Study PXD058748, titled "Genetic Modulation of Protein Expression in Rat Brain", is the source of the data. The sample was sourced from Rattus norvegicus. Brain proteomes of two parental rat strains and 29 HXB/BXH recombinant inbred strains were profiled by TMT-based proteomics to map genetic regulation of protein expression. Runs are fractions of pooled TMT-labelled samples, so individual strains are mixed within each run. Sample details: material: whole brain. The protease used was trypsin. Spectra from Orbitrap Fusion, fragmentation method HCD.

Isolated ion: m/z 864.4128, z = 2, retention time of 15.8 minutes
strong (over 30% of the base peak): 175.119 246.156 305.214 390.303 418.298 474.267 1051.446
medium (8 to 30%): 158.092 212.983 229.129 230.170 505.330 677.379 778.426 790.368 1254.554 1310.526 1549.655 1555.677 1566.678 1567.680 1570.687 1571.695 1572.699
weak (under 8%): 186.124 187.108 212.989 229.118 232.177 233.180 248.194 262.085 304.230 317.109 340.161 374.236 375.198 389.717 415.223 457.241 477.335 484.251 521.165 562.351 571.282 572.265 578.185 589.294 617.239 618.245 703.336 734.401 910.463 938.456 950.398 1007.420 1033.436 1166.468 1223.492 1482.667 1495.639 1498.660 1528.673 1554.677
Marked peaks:
175.119 → y1 +R
246.156 → y2 +A
375.198 → y3 +E
474.267 → y4 +V
589.294 → y5 +D
703.336 → y7 +GG
790.368 → y8 +S
950.398 → y9 +C[Carbamidomethyl]
1051.446 → y10 +T
1166.468 → y11 +D
1223.492 → y12 +G
1310.526 → y13 +S
418.298 → b1 +[TMTpro]-I
505.330 → b2 +S
562.351 → b3 +G
677.379 → b4 +D
778.426 → b5 +T
938.456 → b6 +C[Carbamidomethyl]
1254.554 → b10
1482.667 → b12 +VE
158.092 → y1-NH3
229.129 → y2-NH3
457.241 → y4-NH3
571.282 → y5-H2O
572.265 → y5-NH3
1033.436 → y10-H2O
390.303 → a1
477.335 → a2
910.463 → a6
229.118 → int. VE
262.085 → int. TC[Carbamidomethyl]
317.109 → int. SGGD
305.214 → tag ion
Candidate: [TMTpro]-ISGDTC[Carbamidomethyl]SGGDVEAR (firm)
Theoretical neutral mass: 1726.8117 Da | Error: -0.4 ppm | Bonds covered: 12 of 13 | Protein match: Sortilin-related receptor (Sorl1, P0DSP1) | Species: Rattus norvegicus | Observed mass: 1726.811 Da